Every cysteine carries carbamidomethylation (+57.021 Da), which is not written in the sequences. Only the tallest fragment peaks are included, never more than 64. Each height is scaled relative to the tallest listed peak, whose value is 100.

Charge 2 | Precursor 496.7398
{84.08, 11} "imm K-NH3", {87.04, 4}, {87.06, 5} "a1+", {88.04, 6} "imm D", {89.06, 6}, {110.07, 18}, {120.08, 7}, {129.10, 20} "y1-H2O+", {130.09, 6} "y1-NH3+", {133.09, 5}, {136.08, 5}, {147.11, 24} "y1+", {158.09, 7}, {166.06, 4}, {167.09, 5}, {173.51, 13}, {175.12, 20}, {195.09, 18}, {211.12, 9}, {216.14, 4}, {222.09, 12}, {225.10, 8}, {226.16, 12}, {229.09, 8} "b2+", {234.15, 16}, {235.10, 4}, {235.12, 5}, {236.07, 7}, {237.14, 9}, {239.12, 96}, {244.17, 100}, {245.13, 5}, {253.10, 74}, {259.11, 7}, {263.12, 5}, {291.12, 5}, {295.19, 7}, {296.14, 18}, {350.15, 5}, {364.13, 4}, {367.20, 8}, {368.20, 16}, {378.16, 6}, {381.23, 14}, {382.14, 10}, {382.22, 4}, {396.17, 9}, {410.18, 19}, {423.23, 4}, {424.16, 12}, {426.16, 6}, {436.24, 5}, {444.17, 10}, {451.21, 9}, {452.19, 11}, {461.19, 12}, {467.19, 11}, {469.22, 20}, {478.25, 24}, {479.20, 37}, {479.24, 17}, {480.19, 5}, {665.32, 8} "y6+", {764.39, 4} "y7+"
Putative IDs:
* NNVNTTSDK	90%
PTMs: none
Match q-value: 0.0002
Stretches of unproven order: N4-D8

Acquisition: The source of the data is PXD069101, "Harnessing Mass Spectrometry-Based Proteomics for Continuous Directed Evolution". Source organism: Saccharomyces cerevisiae. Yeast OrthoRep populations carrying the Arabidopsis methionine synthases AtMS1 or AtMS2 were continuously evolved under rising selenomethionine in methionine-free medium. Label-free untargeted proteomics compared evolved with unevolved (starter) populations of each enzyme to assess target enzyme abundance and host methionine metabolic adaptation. Sample details: method: nano C18 LC, Orbitrap Fusion DDA, label-free. Digestion enzyme: trypsin. The method of fragmentation was HCD.